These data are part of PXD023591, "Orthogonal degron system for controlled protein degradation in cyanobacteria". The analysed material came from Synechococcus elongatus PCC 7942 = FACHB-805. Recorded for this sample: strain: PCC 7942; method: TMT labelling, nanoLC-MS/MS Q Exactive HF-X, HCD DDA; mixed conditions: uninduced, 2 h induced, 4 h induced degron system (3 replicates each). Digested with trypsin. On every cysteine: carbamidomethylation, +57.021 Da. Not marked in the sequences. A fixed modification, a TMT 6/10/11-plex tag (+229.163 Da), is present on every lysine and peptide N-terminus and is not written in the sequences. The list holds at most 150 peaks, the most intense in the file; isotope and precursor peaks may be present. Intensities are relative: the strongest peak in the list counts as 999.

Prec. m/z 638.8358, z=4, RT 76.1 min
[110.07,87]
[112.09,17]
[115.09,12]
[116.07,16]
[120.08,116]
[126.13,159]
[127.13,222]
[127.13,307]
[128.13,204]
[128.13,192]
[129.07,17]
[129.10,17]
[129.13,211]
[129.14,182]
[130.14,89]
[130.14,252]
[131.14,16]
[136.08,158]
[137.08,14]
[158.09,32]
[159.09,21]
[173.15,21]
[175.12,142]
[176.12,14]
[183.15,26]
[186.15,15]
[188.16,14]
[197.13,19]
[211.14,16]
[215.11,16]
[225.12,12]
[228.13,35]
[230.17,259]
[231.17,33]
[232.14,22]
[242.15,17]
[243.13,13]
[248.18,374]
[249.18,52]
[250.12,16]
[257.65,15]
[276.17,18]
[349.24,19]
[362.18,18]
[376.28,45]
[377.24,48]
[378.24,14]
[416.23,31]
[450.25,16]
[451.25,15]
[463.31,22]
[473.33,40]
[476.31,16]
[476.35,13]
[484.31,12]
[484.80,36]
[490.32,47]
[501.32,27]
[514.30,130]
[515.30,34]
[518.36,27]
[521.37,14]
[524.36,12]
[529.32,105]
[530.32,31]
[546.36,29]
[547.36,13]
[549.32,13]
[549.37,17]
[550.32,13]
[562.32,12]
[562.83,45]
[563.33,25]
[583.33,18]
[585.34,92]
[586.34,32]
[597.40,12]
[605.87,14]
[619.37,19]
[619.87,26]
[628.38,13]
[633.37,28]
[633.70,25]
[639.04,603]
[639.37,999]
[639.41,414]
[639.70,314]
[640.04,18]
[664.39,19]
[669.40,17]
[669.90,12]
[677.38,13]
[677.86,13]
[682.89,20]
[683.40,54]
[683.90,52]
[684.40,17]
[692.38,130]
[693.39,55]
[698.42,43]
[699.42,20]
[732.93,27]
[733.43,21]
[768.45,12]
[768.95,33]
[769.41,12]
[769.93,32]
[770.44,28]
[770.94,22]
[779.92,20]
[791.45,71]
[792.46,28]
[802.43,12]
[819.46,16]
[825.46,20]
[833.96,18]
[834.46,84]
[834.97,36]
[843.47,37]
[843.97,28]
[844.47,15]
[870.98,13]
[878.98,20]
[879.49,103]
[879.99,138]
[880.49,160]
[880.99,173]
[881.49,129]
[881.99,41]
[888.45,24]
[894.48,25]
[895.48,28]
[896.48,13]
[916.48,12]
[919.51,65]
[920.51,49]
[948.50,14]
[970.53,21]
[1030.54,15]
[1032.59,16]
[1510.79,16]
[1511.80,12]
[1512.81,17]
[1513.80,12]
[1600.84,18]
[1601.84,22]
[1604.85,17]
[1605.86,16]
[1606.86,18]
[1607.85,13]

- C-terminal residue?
  R, that is, arginine.

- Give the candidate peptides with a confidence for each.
  EGIYVQINYTGDGSQIAPLER 99%

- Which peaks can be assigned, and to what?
  y1 at 175.12, y4 at 514.30, y4 2+ at 257.65, y5 at 585.34, y6 at 698.42, y9 at 970.53, b2 at 416.23, b3 at 529.32, b4 at 692.38, b5 at 791.45, b6 at 919.51, b7 at 1032.59, y1-NH3 at 158.09, a3 at 501.32, a4 at 664.39, immonium R-NH3 at 112.09, immonium Y at 136.08, intact tag at 230.17, tag reporter at 126.13, tag reporter at 127.13, tag reporter at 127.13, tag reporter at 128.13, tag reporter at 128.13, tag reporter at 129.13, tag reporter at 129.14, tag reporter at 130.14, tag reporter at 130.14, tag reporter at 131.14, immonium Y iso1 at 137.08, y1 iso1 at 176.12, intact tag iso1 at 231.17, y4 iso1 at 515.30, b3 iso1 at 530.32, y5 iso1 at 586.34, b4 iso1 at 693.39, y6 iso1 at 699.42, b5 iso1 at 792.46, b6 iso1 at 920.51

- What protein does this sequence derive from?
  Small ribosomal subunit protein bS6 (rpsF, Q31SC5), residues 59 to 79; number of other genes with the same peptide: 1.

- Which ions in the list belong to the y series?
  y1, y4, y5, y6 and y9.

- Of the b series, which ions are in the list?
  b2, b3, b4, b5, b6 and b7.